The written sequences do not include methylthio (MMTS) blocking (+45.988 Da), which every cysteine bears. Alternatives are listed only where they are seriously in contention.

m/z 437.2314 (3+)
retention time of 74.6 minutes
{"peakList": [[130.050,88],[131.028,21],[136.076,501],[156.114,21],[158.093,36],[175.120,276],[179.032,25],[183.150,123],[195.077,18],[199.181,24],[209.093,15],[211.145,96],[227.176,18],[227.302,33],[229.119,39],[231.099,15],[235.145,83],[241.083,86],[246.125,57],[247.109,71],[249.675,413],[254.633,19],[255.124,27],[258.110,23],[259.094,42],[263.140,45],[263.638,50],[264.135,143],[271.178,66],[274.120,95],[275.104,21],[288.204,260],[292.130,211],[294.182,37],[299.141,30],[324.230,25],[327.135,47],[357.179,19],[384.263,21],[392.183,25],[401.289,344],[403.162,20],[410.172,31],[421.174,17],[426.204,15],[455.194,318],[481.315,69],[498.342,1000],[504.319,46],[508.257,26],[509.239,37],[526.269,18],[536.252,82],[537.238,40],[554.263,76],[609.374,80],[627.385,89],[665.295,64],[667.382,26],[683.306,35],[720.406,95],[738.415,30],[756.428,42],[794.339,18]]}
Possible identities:
1) QYYVEEPLLR | confident
Mods: none
Theoretical neutral mass: 1308.6714 Da
Mass error: +0.7 ppm
Explained intensity: 86%
Residues the ladder does not order: Q1-Y2
Assignments: {"Imm-Y": 136.076, "y1-NH3": 158.093, "y1": 175.120, "int PL-CO": 183.150, "int LL-CO": 199.181, "int PL": 211.145, "int LL": 227.176, "int VE": 229.119, "int EE-CO": 231.099, "int YV-CO": 235.145, "int EE-H2O": 241.083, "y4^2": 249.675, "int EE": 259.094, "int YV": 263.140, "a2": 264.135, "y2-NH3": 271.178, "b2-H2O": 274.120, "b2-NH3": 275.104, "y2": 288.204, "b2": 292.130, "int YY-CO": 299.141, "int PLL": 324.230, "int YY": 327.135, "y3-NH3": 384.263, "int YVE": 392.183, "y3": 401.289, "int YYV": 426.204, "b3": 455.194, "y4-NH3": 481.315, "y4": 498.342, "a4": 526.269, "b4-H2O": 536.252, "b4-NH3": 537.238, "b4": 554.263, "y5-H2O": 609.374, "y5": 627.385, "b5-H2O": 665.295, "b5": 683.306, "y6-H2O": 738.415, "y6": 756.428, "b6-H2O": 794.339}

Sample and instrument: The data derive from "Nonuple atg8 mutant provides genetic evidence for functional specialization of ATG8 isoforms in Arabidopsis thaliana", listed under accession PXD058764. Species of origin: Arabidopsis thaliana. Sample details: strain: Col-0; material: seedlings, 7-day-old; extract: streptavidin pull-down of biotinylated proteins, on-bead trypsin digest. Digestion of the proteins employed trypsin. Fragmentation: HCD; instrument: Orbitrap Exploris 480.